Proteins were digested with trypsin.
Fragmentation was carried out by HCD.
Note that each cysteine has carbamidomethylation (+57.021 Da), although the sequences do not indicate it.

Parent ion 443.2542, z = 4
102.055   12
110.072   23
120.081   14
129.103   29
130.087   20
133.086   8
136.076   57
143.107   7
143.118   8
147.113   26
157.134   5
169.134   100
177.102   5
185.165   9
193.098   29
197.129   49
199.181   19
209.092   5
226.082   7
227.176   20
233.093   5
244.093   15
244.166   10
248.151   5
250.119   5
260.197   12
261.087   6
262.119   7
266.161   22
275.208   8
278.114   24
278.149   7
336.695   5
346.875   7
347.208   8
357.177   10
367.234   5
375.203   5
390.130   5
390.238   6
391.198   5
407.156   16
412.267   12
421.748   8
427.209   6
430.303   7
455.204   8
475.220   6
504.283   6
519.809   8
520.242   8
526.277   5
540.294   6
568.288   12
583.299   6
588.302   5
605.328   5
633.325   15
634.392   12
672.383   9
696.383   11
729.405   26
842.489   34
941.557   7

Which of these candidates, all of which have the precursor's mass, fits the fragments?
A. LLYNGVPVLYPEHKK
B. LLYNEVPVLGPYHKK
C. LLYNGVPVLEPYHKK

Best fit: B
Matched b and y ions by option: 6 for A, 15 for B and 8 for C.

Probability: 0.99
Peak assignments:
| m/z | ion |
|---|---|
| 136.08 | imm Y |
| 842.49 | y7 |
| 129.10 | y1-18 |
| 147.11 | y1 |
| 729.41 | y6 |
| 110.07 | imm H |
| 227.18 | b2 |
| 130.09 | y1-17 |
| 199.18 | a2 |
| 407.16 | internal-YNE |
| 633.33 | b5 |
| 102.06 | imm E |
| 412.27 | y3 |
| 672.38 | y5 |
| 520.24 | internal-LYNE |
| 455.20 | internal-GPYH |
| 347.21 | y9(3+) iso1 |
| 519.81 | y9(2+) |
| 421.75 | y7(2+) |
| 275.21 | y2 |
| 941.56 | y8 |
| 346.88 | y9(3+) |
| 504.28 | b4 |
| 390.24 | b3 |
| 367.23 | internal-PVLG |
| 336.70 | y5(2+) |
| 391.20 | internal-LYN |
| 605.33 | a5 |
| 526.28 | internal-PYHK |